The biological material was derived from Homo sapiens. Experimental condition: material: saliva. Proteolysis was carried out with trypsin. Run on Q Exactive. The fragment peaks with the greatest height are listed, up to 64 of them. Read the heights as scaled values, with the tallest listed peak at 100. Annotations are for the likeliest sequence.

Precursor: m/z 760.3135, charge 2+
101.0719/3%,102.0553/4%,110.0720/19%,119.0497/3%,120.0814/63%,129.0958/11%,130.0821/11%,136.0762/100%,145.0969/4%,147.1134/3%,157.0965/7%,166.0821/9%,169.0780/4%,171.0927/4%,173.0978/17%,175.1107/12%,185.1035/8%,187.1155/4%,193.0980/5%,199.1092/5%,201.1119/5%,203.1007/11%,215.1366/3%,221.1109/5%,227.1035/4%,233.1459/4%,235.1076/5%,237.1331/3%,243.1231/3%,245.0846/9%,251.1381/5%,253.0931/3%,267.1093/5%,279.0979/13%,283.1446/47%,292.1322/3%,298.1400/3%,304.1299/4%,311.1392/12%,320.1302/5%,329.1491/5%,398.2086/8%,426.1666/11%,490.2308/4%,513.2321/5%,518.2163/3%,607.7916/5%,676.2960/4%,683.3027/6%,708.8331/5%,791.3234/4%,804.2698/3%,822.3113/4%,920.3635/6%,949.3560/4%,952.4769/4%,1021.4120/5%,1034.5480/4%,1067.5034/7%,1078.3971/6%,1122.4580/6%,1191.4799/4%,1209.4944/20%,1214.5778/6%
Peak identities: [(398.2086, "y3"), (513.2321, "y4"), (676.2960, "y5"), (791.3234, "y6"), (920.3635, "y7"), (1021.4120, "y8"), (1122.4580, "y9"), (1209.4944, "y10"), (311.1392, "b2"), (1191.4799, "y10-H2O"), (283.1446, "a2"), (235.1076, "int FS"), (253.0931, "int DH"), (267.1093, "int HE"), (279.0979, "int DY"), (102.0553, "Imm-E"), (110.0720, "Imm-H"), (120.0814, "Imm-F"), (136.0762, "Imm-Y")]
Potential peptides:
1. YFSTTEDYDHEI, probability 0.99
Mods: none
Calculated monoisotopic mass: 1518.6151 Da
Error: -1.7 ppm
Share of listed intensity explained: 56%
From protein: Pancreatic adenocarcinoma up-regulated factor (ZG16B, Q96DA0)
Protein positions: 27-38
Residues whose order the peaks leave open: Y1-F2, H10-I12